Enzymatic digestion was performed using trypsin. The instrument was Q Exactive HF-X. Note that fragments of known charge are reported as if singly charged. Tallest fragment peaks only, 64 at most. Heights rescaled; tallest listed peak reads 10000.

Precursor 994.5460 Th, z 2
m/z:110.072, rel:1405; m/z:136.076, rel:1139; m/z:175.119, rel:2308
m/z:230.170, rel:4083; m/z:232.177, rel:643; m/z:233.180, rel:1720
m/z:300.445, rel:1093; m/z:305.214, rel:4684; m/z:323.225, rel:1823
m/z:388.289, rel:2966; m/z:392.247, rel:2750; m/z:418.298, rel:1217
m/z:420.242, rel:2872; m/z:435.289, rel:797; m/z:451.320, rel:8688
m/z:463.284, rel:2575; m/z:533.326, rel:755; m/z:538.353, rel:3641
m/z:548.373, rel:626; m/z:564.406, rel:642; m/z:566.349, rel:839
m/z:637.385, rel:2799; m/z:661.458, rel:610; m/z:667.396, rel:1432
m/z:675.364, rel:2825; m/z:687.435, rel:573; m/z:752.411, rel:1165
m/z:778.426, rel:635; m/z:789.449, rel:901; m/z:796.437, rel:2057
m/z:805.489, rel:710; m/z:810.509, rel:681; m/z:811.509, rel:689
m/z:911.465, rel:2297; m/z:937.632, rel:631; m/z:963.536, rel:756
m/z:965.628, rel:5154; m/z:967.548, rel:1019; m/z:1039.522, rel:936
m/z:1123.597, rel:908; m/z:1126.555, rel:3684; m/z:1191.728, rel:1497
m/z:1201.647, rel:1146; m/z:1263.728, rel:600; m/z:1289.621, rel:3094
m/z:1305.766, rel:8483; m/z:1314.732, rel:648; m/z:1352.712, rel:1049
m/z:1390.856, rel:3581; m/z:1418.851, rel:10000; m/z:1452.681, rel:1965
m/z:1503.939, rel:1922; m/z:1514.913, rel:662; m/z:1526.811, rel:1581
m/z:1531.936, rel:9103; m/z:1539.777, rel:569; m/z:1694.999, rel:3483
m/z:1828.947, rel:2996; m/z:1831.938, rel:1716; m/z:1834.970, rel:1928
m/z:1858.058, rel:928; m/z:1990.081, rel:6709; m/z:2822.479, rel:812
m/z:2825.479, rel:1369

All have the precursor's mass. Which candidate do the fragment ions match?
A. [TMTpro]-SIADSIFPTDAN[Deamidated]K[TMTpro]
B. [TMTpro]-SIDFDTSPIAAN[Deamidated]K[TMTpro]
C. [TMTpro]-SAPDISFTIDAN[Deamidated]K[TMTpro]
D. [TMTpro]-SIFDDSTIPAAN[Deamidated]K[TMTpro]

Answer: C
Matches (b and y ions) = 6 for A, 4 for B, 8 for C and 5 for D.

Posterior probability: 0.99
Fragment annotation: 451.320 -> y1, 566.349 -> y2, 637.385 -> y3, 752.411 -> y4, 392.247 -> b1, 463.284 -> b2, 675.364 -> b4, 1123.597 -> b8, 435.289 -> a2, 305.214 -> intact tag